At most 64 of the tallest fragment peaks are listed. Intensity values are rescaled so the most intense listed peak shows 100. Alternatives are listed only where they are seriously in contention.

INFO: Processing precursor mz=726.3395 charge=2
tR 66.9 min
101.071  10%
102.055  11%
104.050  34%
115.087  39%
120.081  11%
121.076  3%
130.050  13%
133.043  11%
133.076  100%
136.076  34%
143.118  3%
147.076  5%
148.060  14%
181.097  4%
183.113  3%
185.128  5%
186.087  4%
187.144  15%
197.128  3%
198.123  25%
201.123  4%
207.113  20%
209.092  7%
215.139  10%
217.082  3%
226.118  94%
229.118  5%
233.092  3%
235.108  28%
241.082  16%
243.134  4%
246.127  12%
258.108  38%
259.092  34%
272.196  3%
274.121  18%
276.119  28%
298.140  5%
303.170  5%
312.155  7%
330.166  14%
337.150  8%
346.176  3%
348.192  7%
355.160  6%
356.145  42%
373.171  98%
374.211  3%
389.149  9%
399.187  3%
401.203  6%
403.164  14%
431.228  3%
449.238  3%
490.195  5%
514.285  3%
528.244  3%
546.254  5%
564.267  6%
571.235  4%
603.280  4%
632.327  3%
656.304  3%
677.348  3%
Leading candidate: YALTDLC(cam)LEPQE
Confidence in the match: very high, 99%
Elemental formula: C63H98N14O23S
Calculated monoisotopic mass: 1450.6650 Da
Share of listed intensity explained: 70%
Backbone bonds with an ion: 8 of 11
Protein: Photosystem II extrinsic protein O (psbO, P11472)
Taxon: Synechococcus elongatus
Termini: one end was not made by the enzyme
Order not fixed by the main ion series: Y1-A2, C7-E9
Explained peaks:
y1	148.06
y2	276.12
y3	373.17
b2	235.11
b3	348.19
b4	449.24
b5	564.27
b6	677.35
y1-H2O	130.05
y2-H2O	258.11
y2-NH3	259.09
y3-H2O	355.16
y3-NH3	356.15
b4-H2O	431.23
b5-H2O	546.25
a2	207.11
internal AL	185.13
internal LT-CO	187.14
internal LT-H2O	197.13
internal PQ-CO	198.12
internal DL-CO	201.12
internal LT	215.14
internal TD	217.08
internal PQ	226.12
internal DL	229.12
internal LE	243.13
internal LC(cam)-CO	246.13
internal LC(cam)	274.12
internal LTD-H2O	312.16
internal LTD	330.17
internal DLC(cam)	389.15
internal ALTD	401.20
internal C(cam)LE	403.16
internal TDLC(cam)	490.20
imm. Q	101.07
imm. E	102.06
imm. C(cam)	133.04
imm. Y	136.08

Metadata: Sample species: Synechococcus elongatus PCC 7942 = FACHB-805. Conditions of this sample: strain: PCC 7942; material: isolated thylakoid membranes; genotype: wild type; medium: BG11; treatment: growth light (40 µmol photons m-2 s-1); time: 14 days. Protease for the digest: trypsin. The data come from Q Exactive.